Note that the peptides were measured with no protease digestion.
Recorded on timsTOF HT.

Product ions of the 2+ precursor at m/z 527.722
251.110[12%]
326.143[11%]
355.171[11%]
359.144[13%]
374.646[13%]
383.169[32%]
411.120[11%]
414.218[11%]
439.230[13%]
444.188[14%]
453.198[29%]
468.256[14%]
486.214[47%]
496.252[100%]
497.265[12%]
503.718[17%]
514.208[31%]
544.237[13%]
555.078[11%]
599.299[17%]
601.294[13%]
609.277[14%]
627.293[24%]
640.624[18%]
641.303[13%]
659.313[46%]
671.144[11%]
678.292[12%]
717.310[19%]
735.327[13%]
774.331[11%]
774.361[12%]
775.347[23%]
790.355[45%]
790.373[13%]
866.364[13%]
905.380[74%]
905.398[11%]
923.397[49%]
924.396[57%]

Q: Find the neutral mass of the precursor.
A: The expression (m/z − 1.00728) × 2 evaluates to 1053.429 Da.

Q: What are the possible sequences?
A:
1. MGSTHIYDM	confident, 99%

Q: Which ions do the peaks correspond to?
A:
- 905.380: b8
- 924.396: y8 iso1
- 923.397: y8
- 486.214: a5
- 790.355: b7
- 383.169: int(GSTH)
- 514.208: b5
- 453.198: b8++
- 627.293: b6
- 599.299: a6
- 609.277: b6-H2O
- 444.188: b8-H2O++
- 866.364: y7
- 359.144: b4-H2O
- 439.230: int(STHI)
- 678.292: y5

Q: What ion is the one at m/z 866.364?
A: Peak at m/z 866.364, assigned y7: the last 7 residues (STHIYDM), charge 1+.